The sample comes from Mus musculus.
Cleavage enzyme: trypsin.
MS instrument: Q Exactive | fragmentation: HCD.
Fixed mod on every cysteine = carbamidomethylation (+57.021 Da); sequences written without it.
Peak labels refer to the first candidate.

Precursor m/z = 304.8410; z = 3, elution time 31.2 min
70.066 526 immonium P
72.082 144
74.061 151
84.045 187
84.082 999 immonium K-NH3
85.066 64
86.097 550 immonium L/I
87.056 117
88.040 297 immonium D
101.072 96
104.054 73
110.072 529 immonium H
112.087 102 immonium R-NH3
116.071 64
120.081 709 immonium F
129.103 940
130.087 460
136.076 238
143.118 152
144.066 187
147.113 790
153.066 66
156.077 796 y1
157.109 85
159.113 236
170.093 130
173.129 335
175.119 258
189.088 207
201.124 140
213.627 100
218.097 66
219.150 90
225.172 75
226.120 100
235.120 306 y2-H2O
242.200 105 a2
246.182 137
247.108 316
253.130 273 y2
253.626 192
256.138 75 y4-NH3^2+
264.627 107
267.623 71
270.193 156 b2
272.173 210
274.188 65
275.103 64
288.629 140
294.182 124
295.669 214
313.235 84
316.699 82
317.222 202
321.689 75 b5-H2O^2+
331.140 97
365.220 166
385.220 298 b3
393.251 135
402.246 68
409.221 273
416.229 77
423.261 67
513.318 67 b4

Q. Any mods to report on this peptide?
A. No, none.

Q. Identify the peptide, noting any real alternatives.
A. RLDKFPH (prob. 0.98)

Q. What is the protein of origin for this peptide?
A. T-cell surface glycoprotein YE1/48 (Klra1, P20937), residues 256 to 262; the same sequence is also encoded elsewhere (other genes: 9).

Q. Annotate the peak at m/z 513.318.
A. m/z 513.318, ion b4, the first 4 residues (RLDK), charge 1+.